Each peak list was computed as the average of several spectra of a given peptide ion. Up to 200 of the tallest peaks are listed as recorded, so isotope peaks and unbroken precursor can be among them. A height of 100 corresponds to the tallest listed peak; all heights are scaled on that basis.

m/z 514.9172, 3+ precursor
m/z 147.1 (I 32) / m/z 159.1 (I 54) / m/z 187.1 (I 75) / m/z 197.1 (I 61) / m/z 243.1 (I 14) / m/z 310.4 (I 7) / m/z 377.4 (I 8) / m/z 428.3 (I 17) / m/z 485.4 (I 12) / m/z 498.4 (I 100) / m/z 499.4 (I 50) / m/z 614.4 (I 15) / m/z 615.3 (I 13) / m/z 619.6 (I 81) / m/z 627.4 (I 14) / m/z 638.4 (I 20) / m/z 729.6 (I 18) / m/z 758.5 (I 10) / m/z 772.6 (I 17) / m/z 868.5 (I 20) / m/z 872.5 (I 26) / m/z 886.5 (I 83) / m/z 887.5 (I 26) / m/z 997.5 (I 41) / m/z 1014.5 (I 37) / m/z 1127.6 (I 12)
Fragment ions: 147.1 [y1+ +K]; 498.4 [y4+ +DVH]; 886.5 [y7+ +DC[Carbamidomethyl]I]; 1014.5 [y8+ +Q]; 1127.6 [y9+ +I]; 772.6 [b6+]; 377.4 [y6-H2O++]; 868.5 [y7-H2O+]; 997.5 [y8-NH3+]; 159.1 [imm(W)]; 887.5 [y7+ M+1]
Candidate peptides:
* TWQIQDC[Carbamidomethyl]IDVHK 0.99
Molecular formula: C67H103N19O21S
Calculated monoisotopic mass: 1541.7297 Da
Matched intensity: 50%
Order not fixed by the main ion series: T1-Q3, C7-I8, D9-H11

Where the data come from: Source organism: Zea mays. The fragments were produced by HCD. Expect fragment mass errors of up to 0.5 m/z.